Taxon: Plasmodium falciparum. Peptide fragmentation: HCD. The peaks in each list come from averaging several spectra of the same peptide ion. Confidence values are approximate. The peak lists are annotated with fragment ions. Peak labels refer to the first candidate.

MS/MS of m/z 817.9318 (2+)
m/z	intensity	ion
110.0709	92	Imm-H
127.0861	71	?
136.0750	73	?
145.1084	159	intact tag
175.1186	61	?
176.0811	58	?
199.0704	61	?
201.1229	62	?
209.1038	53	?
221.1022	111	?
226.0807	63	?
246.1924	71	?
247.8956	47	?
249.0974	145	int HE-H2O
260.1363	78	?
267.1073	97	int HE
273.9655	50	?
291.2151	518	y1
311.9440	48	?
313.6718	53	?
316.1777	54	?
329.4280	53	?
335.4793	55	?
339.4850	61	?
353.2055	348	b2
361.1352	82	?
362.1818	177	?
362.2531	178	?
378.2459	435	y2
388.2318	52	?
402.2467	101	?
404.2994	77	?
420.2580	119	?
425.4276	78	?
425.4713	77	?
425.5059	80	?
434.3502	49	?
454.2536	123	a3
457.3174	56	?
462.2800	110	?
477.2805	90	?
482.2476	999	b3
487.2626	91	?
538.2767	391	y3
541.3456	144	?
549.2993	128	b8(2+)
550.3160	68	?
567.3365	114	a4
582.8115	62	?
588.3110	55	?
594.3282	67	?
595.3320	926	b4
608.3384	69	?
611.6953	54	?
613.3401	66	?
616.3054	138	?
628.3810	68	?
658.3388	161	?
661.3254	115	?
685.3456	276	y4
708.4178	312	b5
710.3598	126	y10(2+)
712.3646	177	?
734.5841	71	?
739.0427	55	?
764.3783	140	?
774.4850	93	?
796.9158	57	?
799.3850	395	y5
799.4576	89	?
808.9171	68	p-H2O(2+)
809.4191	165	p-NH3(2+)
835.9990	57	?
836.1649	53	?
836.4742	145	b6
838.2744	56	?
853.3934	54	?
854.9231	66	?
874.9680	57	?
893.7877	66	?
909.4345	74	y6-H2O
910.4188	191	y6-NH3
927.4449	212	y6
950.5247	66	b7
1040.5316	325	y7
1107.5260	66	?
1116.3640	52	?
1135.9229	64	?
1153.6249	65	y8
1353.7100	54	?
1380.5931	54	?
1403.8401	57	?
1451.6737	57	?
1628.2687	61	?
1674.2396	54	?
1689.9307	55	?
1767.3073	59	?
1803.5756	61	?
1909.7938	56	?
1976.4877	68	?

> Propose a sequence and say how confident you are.
(itraq4)-AHEILQNFC(cam)SK(itraq4), probability 0.99

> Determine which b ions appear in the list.
b2, b3, b4, b5, b6, b7 and b8.